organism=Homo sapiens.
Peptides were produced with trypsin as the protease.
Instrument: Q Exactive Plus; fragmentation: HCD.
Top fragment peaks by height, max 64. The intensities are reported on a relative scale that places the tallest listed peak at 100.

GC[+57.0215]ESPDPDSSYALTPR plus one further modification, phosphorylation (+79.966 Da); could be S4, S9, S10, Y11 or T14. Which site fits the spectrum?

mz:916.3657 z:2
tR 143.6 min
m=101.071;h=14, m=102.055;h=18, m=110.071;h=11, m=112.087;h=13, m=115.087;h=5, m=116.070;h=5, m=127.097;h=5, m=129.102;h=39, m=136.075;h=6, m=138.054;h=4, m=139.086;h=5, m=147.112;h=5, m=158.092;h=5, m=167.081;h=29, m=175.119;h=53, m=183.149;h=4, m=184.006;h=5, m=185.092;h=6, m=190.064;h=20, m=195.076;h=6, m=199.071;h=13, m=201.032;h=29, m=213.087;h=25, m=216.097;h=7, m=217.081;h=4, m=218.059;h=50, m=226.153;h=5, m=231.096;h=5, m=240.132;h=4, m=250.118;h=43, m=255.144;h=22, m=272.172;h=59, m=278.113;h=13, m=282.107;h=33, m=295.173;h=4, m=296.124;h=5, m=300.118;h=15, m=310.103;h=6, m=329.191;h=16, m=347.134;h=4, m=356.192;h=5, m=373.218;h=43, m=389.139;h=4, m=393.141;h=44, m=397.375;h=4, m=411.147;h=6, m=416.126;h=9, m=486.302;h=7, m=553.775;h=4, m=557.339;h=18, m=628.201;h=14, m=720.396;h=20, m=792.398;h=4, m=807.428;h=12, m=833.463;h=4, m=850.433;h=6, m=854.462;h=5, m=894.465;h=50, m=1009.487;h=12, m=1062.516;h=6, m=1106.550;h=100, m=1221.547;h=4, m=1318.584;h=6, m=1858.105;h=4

The signal assigned to y8+ at 894.465, y9+ at 1009.487 and y10+ at 1106.550 is compatible with S4 and not with S9. The site that agrees with y7+ at 807.428, y8+ at 894.465 and y10+ at 1106.550 is S4 and not S10. Agreement with y6+ at 720.396, y8+ at 894.465 and y10+ at 1106.550 is found for S4 but not for Y11. The residue carrying it is S4: GC[+57.0215]ES[+79.9663]PDPDSSYALTPR.

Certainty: secure
Fragment annotation: imm E (102.055); imm R-NH3 (112.087); imm Y (136.075); y1-NH3+ (158.092); y1+ (175.119); int. PD-CO (185.092); a2+ (190.064); int. PD (213.087); b2+ (218.059); y2-NH3+ (255.144); y2+ (272.172); int. PDS-H2O (282.107); int. PDS (300.118); y3-NH3+ (356.192); y3+ (373.218); b4-H3PO4+ (416.126); y4+ (486.302); y10++ (553.775); y5+ (557.339); b6-H3PO4+ (628.201); y6+ (720.396); y7+ (807.428); y8+ (894.465); y9+ (1009.487); y10+ (1106.550)